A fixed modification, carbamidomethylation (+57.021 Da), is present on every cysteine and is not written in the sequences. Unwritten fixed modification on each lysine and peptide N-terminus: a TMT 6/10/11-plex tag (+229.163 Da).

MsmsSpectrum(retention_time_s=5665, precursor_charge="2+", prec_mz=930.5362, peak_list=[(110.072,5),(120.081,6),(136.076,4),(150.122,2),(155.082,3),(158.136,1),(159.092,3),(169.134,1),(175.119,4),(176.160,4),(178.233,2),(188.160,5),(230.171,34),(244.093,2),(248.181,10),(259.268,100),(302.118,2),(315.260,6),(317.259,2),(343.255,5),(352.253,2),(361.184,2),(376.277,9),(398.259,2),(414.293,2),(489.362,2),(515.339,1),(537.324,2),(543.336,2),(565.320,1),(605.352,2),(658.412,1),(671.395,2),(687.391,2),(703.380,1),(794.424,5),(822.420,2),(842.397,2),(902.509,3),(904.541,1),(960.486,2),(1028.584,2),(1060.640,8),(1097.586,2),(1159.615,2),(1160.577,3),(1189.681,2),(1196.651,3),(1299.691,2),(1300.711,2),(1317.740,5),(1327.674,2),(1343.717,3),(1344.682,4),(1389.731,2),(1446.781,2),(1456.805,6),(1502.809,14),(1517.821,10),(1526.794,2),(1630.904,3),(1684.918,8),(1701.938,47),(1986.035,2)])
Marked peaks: none
Proposed peptide: unassigned
Precursor neutral mass: 1859.058 Da

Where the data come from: The biological material was derived from Bacillus subtilis PY79. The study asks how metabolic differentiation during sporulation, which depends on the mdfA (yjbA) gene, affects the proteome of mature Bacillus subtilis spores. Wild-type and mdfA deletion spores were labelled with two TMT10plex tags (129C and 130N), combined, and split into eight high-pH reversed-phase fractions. Digestion enzyme: trypsin. Spectra from Orbitrap Fusion.